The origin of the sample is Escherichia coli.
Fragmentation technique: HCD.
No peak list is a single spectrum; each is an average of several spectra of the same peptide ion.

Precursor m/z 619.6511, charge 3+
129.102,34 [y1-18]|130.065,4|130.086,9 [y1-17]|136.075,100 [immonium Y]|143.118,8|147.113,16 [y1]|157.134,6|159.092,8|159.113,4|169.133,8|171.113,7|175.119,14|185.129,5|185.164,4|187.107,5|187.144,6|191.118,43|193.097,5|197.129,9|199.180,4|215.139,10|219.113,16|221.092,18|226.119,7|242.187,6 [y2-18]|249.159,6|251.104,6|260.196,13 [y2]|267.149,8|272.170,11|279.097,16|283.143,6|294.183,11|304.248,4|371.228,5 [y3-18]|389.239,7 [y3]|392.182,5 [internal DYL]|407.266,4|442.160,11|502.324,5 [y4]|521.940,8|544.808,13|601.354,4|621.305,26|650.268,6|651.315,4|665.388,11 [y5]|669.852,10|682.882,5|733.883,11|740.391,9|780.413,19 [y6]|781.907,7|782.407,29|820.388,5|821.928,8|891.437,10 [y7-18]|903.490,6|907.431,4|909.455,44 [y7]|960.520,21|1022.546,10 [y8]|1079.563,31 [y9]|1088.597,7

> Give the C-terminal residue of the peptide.
Lysine (K).

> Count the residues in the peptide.
Peptide length = 16 residues.

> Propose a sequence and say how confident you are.
GREGSKYGIEDYLEIK
Match confidence: high
Other possibilities: none in contention

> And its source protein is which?
Succinate-semialdehyde dehydrogenase [NADP(+)] GabD (gabD, P25526), residues 461 to 476.

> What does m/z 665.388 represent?
m/z 665.388 represents y5, namely the last 5 residues (YLEIK), charge 1+.